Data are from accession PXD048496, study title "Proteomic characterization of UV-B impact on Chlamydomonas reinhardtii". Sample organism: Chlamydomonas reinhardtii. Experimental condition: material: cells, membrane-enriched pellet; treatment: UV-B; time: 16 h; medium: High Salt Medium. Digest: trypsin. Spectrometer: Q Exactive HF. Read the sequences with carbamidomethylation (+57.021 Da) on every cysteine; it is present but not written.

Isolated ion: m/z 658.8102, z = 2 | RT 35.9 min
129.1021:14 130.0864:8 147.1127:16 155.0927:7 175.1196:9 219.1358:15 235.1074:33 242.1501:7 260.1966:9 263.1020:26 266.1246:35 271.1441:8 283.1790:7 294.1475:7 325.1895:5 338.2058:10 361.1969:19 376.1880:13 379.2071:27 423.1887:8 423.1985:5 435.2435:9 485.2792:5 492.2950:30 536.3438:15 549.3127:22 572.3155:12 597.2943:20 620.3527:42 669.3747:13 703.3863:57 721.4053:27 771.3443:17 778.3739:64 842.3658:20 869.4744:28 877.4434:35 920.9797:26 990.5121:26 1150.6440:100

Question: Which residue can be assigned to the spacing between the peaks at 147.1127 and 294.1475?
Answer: A difference of 147.0348 is observed; it matches methionine (M) with oxidation, residue mass 147.0354.

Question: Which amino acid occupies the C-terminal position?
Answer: Lysine (K).

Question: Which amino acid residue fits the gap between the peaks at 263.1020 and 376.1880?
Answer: The match is leucine or isoleucine (L/I): gap 113.0860, residue mass 113.0841.

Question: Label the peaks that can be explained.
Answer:
- y1 +K, 147.1127
- y2 +M(+15.99), 294.1475
- y3 +E, 423.1887
- y6 +NYA, 771.3443
- y7 +A, 842.3658
- b2 +DF, 263.1020
- b3 +I, 376.1880
- y1-H2O, 129.1021
- y1-NH3, 130.0864
- y7-CH4SO, 778.3739
- y8-CH4SO, 877.4434
- a2, 235.1074

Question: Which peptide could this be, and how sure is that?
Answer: DFIVANYAEM(+15.99)K (99%)
Probable co-eluting peptide: HQLIGATVGSDNKLYIIK, 3+, precursor 657.37. Ions: y2 260.1966, b2 266.1246, b3 379.2071, b4 492.2950, y4 536.3438, b5 549.3127, b6 620.3527, y10 1150.6440